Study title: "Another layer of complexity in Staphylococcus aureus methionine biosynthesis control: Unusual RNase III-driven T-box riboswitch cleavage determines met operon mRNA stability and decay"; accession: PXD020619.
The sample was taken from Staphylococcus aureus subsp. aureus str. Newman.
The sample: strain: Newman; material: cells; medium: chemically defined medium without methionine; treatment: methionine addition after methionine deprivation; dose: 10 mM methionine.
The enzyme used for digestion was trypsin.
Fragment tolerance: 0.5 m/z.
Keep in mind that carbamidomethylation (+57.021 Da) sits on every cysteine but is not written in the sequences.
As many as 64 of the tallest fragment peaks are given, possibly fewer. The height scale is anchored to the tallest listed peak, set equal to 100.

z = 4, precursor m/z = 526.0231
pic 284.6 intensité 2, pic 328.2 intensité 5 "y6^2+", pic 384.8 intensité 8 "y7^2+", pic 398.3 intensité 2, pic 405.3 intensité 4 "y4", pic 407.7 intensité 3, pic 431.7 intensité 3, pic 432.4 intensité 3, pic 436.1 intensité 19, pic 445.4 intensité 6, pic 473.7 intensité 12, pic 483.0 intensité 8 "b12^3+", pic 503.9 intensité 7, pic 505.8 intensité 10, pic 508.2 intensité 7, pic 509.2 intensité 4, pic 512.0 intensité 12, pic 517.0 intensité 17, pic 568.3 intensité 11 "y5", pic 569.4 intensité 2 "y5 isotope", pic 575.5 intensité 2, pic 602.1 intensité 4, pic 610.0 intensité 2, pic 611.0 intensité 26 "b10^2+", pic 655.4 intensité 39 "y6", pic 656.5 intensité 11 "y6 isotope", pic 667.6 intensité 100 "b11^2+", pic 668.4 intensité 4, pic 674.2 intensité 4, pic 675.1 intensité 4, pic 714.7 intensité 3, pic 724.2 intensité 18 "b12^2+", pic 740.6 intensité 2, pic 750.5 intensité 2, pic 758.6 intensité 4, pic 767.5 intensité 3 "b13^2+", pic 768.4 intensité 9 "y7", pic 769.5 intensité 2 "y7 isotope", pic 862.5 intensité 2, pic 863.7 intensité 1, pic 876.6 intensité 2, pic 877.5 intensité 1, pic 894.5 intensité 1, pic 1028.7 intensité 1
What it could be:
  DLKLPEHHSYIISYNGSK | 90%
Formula: C95H145N25O29; Monoisotopic mass: 2100.0640 Da; Precursor mass error: -0.3 ppm; Matched intensity: 63%; Backbone bonds with an ion: 5 of 17; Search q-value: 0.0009; Protein match: Haloacid dehalogenase-like hydrolase (NWMN_1243, A0A0H3K7X2); Residues: 57-74; Organism: Staphylococcus aureus